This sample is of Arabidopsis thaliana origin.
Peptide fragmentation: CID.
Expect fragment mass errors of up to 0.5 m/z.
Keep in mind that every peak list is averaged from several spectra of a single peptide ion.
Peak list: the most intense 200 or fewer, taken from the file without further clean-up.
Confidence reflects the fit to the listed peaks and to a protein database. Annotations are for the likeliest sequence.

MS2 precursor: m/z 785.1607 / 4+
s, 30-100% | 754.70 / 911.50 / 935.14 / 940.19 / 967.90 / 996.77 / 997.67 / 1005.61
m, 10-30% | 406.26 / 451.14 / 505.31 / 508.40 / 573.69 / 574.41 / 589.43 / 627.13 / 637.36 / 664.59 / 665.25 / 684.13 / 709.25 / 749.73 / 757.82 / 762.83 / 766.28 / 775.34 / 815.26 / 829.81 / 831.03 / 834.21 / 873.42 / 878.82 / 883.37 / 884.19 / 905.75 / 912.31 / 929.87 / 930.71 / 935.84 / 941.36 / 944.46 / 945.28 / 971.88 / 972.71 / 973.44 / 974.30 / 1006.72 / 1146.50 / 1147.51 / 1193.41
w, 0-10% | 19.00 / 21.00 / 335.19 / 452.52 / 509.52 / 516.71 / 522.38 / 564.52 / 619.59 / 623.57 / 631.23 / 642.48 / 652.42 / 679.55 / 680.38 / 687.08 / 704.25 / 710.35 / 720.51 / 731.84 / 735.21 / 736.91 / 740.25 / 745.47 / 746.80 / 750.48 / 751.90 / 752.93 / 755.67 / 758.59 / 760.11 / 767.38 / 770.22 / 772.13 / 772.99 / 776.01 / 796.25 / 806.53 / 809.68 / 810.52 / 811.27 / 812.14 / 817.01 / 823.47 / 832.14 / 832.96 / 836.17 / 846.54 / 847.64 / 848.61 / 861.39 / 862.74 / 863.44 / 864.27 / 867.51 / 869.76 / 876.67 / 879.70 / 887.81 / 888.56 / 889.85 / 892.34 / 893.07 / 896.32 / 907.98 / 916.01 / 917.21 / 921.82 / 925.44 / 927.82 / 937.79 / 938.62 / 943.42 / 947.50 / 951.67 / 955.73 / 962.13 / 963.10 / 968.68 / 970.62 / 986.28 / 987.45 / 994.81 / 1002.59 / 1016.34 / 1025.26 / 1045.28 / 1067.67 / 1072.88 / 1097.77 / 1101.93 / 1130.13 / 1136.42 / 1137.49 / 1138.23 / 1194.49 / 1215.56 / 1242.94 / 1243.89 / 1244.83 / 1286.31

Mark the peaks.
335.19 -> y2; 406.26 -> y3; 505.31 -> y4; 709.25 -> y6; 766.28 -> y7; 1146.50 -> y11; 573.69 -> y11(2+); 757.82 -> y15(2+); 873.42 -> y17(2+); 929.87 -> y19(2+); 883.37 -> b15(2+); 940.19 -> b16(2+); 996.77 -> b17(2+); 1130.13 -> b20(2+); 861.39 -> y8-18; 815.26 -> b5-18; 710.35 -> y6+i; 767.38 -> y7+i; 1147.51 -> y11+i

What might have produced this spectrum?
(itraq8)-RGEADMMIAGGTEAAIIPIGLGGFVAC(cam)R, probability 99%

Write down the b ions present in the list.
b15, b16, b17 and b20.

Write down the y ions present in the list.
y2, y3, y4, y6, y7, y11, y15, y17 and y19.